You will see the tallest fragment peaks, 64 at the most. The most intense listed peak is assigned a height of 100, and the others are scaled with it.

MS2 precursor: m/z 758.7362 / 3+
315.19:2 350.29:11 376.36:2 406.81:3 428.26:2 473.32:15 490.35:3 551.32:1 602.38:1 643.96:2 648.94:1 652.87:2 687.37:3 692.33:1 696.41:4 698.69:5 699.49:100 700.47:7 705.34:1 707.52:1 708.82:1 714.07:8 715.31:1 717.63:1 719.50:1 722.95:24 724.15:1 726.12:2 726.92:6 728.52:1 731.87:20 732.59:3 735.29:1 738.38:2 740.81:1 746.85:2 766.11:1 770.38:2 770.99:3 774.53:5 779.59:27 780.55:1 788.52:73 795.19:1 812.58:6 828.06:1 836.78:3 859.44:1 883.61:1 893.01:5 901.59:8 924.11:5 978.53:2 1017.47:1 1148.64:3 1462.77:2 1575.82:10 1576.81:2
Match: NEALPSAHGTPASASALPEPK(+229.16)
Match probability: 0.99
Mods: a TMT 6/10/11-plex tag on K21 | Monoisotopic mass: 2273.1855 Da | Mass error: +0.6 ppm | Share of listed intensity explained: 81% | Backbone bonds with an ion: 8 of 20 | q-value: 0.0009 | From protein: Bromodomain-containing protein 1 (BRD1, O95696) | Location: 101-121 | Organism: Homo sapiens | Order not shown by the fragments: N1-L4, P5-T10, P11-A14, P20-K21
Annotation:
mz,ion
350.29,y4(2+)
406.81,y5(2+)
473.32,y2
643.96,b14-H2O(2+)
652.87,b14(2+)
687.37,b15-H2O(2+)
696.41,b15(2+)
699.49,y4
700.47,y4+i
722.95,b16-H2O(2+)
731.87,b16(2+)
779.59,b17-H2O(2+)
788.52,b17(2+)
812.58,y5
836.78,b18(2+)
901.59,b19(2+)
924.11,y17(2+)
978.53,b10
1462.77,b16
1575.82,b17
1576.81,b17+i

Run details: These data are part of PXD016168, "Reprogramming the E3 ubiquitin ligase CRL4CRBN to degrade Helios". The sample derives from Homo sapiens. Sample conditions: run type: fraction series; strain: Jurkat; material: cells; health: T-cell acute lymphoblastic leukemia cell line; time: 4 hours; tmt channels: vehicle (DMSO) x3, ALV1 1 µM, ALV2 1 µM; fraction: 24. Digestion of the proteins employed trypsin. The peptide ions were fragmented by CID; the mass spectrometer was Orbitrap Fusion Lumos. Low-resolution MS/MS; allow 0.5 m/z on fragment masses.